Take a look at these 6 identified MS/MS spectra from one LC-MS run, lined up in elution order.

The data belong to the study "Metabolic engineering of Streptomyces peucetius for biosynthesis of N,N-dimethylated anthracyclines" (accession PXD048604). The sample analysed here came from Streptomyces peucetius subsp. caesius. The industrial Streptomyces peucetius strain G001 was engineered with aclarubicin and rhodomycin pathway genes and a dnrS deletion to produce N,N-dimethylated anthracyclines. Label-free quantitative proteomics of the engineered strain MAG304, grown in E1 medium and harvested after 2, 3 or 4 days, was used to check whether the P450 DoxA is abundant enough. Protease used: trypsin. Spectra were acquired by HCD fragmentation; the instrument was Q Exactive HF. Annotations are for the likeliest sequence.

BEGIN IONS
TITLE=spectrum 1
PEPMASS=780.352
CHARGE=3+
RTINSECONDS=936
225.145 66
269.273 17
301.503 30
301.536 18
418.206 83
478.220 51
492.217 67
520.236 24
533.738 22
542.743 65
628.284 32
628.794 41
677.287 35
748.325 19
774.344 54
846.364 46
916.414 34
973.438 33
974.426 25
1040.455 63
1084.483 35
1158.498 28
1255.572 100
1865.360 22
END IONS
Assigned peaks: y4 at 418.206, y11-H2O^2 at 478.220, b10^2 at 492.217, b11-H2O^2 at 533.738, b11^2 at 542.743, y14^2 at 628.284, y7 at 677.287, y8 at 748.325, prec-H2O^3 at 774.344, b9 at 846.364, y10 at 916.414, y11 at 973.438, b11 at 1084.483, y14 at 1255.572
Possible sequences:
  GTDRGSSGQHTPGQGPAASGDGGER - probable
Calculated monoisotopic mass: 2338.0282 Da

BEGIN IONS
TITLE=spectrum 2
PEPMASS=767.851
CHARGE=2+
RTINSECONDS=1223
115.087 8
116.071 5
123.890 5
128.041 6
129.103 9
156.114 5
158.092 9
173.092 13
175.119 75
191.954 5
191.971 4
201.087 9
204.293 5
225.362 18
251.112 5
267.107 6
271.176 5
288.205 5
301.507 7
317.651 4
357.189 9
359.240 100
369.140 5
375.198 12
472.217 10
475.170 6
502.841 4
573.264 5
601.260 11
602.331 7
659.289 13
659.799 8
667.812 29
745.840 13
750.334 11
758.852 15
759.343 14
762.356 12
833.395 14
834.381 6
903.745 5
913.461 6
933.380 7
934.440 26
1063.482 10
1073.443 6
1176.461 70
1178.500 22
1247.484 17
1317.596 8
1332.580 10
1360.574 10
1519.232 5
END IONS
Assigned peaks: y1-NH3 at 158.092, a2 at 173.092, y1 at 175.119, b2 at 201.087, y2-NH3 at 271.176, y2 at 288.205, b3 at 357.189, y3 at 359.240, b4 at 472.217, a5 at 573.264, b5 at 601.260, y5 at 602.331, y11-NH3^2 at 659.289, y11^2 at 667.812, prec-H2O^2 at 758.852, prec-NH3^2 at 759.343, y6 at 762.356, y7 at 833.395, b8 at 933.380, y8 at 934.440, y9 at 1063.482, b10 at 1176.461, y10 at 1178.500, b11 at 1247.484, y11-NH3 at 1317.596, a12 at 1332.580, b12 at 1360.574
Possible sequences:
  AERDETAC[Carbamidomethyl]QDALR - secure
Calculated monoisotopic mass: 1533.6842 Da

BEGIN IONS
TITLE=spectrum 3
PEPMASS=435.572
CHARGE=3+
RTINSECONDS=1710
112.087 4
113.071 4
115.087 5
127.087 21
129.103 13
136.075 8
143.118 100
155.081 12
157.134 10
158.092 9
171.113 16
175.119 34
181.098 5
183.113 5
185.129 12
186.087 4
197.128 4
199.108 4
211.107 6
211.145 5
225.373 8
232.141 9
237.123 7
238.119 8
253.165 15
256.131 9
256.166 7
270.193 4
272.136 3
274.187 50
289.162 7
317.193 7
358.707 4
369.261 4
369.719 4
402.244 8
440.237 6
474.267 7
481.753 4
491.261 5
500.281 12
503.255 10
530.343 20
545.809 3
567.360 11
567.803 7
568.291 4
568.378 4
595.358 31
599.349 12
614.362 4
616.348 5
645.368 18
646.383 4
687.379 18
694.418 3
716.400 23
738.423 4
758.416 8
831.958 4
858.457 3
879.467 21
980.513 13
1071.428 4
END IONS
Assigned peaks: imm. R-NH3 at 112.087, GP-CO internal at 127.087, imm. Y at 136.075, a2 at 143.118, GP internal at 155.081, y1-NH3 at 158.092, b2 at 171.113, y1 at 175.119, PT-H2O internal at 181.098, PT internal at 199.108, GPT-H2O internal at 238.119, GPT internal at 256.131, y2-NH3 at 272.136, y2 at 289.162, y6^2 at 358.707, y3 at 402.244, y7^2 at 440.237, y8-H2O^2 at 481.753, y4 at 530.343, y10^2 at 567.803, y5 at 645.368, y6 at 716.400, y7 at 879.467, y8 at 980.513
Possible sequences:
  GIGPTYADKINR - secure
Calculated monoisotopic mass: 1303.6884 Da
From protein: Adenylosuccinate synthetase (purA, A0ABY6IC84)

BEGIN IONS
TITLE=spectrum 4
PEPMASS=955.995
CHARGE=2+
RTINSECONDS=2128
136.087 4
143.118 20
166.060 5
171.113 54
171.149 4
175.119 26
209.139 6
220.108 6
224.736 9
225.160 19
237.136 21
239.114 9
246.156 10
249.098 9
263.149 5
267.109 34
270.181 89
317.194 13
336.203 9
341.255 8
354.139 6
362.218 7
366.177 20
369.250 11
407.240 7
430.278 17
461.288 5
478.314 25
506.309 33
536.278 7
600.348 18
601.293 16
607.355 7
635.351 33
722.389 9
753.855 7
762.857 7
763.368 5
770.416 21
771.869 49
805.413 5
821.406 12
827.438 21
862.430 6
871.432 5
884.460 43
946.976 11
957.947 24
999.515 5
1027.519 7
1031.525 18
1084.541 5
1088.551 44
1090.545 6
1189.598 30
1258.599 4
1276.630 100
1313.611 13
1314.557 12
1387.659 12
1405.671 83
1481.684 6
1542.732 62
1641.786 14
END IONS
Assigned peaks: a2 at 143.118, b2 at 171.113, y1 at 175.119, VH-CO internal at 209.139, VH internal at 237.136, HE-CO internal at 239.114, y2 at 246.156, HE-H2O internal at 249.098, HE internal at 267.109, b3 at 270.181, y3 at 317.194, VVH internal at 336.203, a4 at 341.255, HES internal at 354.139, VHE internal at 366.177, b4 at 369.250, y4 at 430.278, a5 at 478.314, b5 at 506.309, a6 at 607.355, b6 at 635.351, b7 at 722.389, y16-H2O^2 at 762.857, y8 at 770.416, y16^2 at 771.869, b8-H2O at 805.413, y17^2 at 821.406, y9 at 827.438, y10 at 884.460, b10 at 1027.519, y11 at 1031.525, b11 at 1084.541, y12 at 1088.551, y13 at 1189.598, y14 at 1276.630, y15-H2O at 1387.659, y15 at 1405.671, y16 at 1542.732, y17 at 1641.786
Possible sequences:
  AVVVHESTGFGGPGGEIAAR - secure
Calculated monoisotopic mass: 1909.9646 Da
From protein: 3-methyl-2-oxobutanoate dehydrogenase (2-methylpropanoyl-transferring) (OGH68_18885, A0ABY6I8L4)

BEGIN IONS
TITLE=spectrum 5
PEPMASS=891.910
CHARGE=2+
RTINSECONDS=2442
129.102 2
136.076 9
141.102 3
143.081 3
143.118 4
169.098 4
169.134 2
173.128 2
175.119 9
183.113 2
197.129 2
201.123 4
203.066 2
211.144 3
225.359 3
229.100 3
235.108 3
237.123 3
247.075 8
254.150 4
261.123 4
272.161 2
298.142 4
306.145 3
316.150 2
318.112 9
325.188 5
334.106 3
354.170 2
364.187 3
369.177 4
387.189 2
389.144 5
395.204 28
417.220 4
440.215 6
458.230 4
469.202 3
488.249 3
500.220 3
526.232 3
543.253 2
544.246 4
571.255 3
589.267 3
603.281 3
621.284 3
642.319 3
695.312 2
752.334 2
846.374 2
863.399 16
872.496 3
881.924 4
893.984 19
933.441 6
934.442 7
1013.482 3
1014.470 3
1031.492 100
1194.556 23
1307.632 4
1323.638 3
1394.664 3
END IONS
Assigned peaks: imm. Y at 136.076, PA-CO internal at 141.102, b2 at 143.081, PA internal at 169.098, SL-CO internal at 173.128, y1 at 175.119, SL-H2O internal at 183.113, SL internal at 201.123, DS internal at 203.066, MD internal at 247.075, YP internal at 261.123, DSL-H2O internal at 298.142, DSL internal at 316.150, AMD internal at 318.112, MDS internal at 334.106, SLY internal at 364.187, b4 at 389.144, y3 at 395.204, PAGQD internal at 469.202, b6-H2O at 571.255, b6 at 589.267, y6 at 695.312, b7 at 752.334, y8-NH3 at 846.374, y8 at 863.399, y9 at 934.442, y10-H2O at 1013.482, y10-NH3 at 1014.470, y10 at 1031.492, y11 at 1194.556, y12 at 1307.632, y13 at 1394.664
Possible sequences:
  AAMDSLYPAPAGQDGYR - secure
Calculated monoisotopic mass: 1781.8043 Da

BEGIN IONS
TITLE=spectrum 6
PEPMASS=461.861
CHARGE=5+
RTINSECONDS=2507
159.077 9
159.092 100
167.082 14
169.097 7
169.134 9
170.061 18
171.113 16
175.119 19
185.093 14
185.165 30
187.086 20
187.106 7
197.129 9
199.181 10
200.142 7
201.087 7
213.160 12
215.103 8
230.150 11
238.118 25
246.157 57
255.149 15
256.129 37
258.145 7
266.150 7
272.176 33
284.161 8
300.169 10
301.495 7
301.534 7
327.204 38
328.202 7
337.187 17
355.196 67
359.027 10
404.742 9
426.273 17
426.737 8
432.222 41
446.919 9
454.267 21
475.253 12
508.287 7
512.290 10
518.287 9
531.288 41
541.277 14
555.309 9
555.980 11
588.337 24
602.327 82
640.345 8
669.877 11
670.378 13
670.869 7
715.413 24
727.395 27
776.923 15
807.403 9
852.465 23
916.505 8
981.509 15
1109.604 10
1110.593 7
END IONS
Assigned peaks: SA internal at 159.077, imm. W at 159.092, PS-H2O internal at 167.082, a2 at 169.134, AV internal at 171.113, y1 at 175.119, PS internal at 185.093, IV-CO internal at 185.165, VD-CO internal at 187.106, b2 at 197.129, EA internal at 201.087, IV internal at 213.160, VD internal at 215.103, TK internal at 230.150, PSA-H2O internal at 238.118, y2 at 246.157, PSA internal at 256.129, KE internal at 258.145, y5^2 at 266.150, WI-CO internal at 272.176, b3 at 284.161, WI internal at 300.169, a4 at 327.204, b4-H2O at 337.187, b4 at 355.196, a5 at 426.273, y8^2 at 426.737, y4 at 432.222, y12^3 at 446.919, b5 at 454.267, KEHI internal at 508.287, y14^3 at 518.287, y5 at 531.288, PSAVW internal at 541.277, y10^2 at 555.309, y15^3 at 555.980, y6 at 602.327, b6 at 640.345, y12^2 at 669.877, y12^2 M+1 at 670.378, y7 at 715.413, b13^2 at 727.395, y14^2 at 776.923, y8 at 852.465, y9 at 981.509, y10 at 1109.604
Possible sequences:
  VPSAVWIVDTKKEHIAVGEAR - secure
Calculated monoisotopic mass: 2304.2590 Da
From protein: Small ribosomal subunit protein uS2 (rpsB, A0ABY6ICF2)